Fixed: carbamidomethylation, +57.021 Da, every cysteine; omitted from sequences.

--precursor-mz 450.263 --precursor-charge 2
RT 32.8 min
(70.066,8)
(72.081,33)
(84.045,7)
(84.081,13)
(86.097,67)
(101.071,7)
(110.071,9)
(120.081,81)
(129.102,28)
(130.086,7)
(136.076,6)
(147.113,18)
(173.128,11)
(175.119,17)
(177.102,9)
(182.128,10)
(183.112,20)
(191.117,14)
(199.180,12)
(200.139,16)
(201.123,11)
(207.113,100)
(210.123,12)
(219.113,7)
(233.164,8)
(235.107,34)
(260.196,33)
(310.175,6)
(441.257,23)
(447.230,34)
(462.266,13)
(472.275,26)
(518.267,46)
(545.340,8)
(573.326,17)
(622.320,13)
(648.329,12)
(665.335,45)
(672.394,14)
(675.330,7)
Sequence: QVVTPDLK (99%)
PTMs: none; Molecular formula: C40H70N10O13; Calculated monoisotopic mass: 898.5124 Da; Bond coverage: 5 of 7; Protein match: Phosphoribosylformylglycinamidine synthase (A0A7M7QV66); Position in protein: 834-841; Protein's organism: Nasonia vitripennis; Neutral mass: 898.511 Da; Stretches of unproven order: Q1-V2, P5-D6
Marked peaks:
m/z 86.097: L/I immonium
m/z 260.196: y2
m/z 72.081: V immonium
m/z 129.102: y1-H2O
m/z 472.275: y4
m/z 441.257: parent-H2O^2
m/z 147.113: y1
m/z 573.326: y5
m/z 200.139: a2
m/z 672.394: y6
m/z 84.081: K-NH3 immonium
m/z 622.320: b6-H2O
m/z 210.123: b2-H2O
m/z 70.066: P immonium
m/z 101.071: a1
m/z 84.045: Q-NH3 immonium
m/z 130.086: y1-NH3
m/z 310.175: b3-NH3

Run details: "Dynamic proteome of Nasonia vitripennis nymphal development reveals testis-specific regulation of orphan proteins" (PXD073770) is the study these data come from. Source species: Nasonia vitripennis. Enzyme: trypsin. The data come from Q Exactive HF.